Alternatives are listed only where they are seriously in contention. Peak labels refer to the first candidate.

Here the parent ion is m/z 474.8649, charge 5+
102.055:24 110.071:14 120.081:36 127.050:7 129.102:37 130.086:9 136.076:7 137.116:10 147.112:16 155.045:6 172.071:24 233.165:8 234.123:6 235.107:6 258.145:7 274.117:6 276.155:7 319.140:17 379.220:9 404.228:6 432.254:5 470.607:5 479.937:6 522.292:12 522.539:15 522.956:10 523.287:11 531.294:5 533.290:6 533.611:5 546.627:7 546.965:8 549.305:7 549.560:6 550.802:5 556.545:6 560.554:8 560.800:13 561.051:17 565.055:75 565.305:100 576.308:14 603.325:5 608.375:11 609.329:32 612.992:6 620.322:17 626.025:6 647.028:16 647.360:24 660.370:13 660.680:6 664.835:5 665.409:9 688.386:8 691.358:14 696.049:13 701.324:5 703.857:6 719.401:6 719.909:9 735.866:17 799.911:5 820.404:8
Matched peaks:
| m/z | ion |
|---|---|
| 147.11 | y1 +K |
| 276.16 | y2 +E |
| 533.29 | y5 +GTV |
| 620.32 | y6 +S |
| 691.36 | y7 +A |
| 820.40 | y8 +E |
| 735.87 | y14++ |
| 799.91 | y15++ +K |
| 533.61 | y15+++ |
| 576.31 | y16+++ +K |
| 609.33 | y17+++ +V |
| 647.03 | y18+++ +I |
| 696.05 | y19+++ +F |
| 129.10 | y1-H2O |
| 130.09 | y1-NH3 |
| 258.15 | y2-H2O |
| 319.14 | GNF internal |
| 102.06 | E immonium |
| 110.07 | H immonium |
| 120.08 | F immonium |
| 647.36 | y18+++ M+1 |
Proposed peptides:
  IGNFIVKKPM[+15.9949]VLGHEASGTVEK [0.99]
Modified residues: oxidation on M10; Precursor mass error: +4.4 ppm; Share of listed intensity explained: 40%; Backbone bonds with an ion: 12 of 21; Protein's organism: Homo sapiens; Precursor neutral mass: 2369.288 Da

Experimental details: The sample comes from Homo sapiens. Experimental condition: material: prostate tissue (FFPE radical prostatectomy); extract: whole cell protein extract, SAX fractionated; method: Super-SILAC spike-in reference, Q Exactive. The proteins had been digested by trypsin. MS2 fragmentation method: HCD.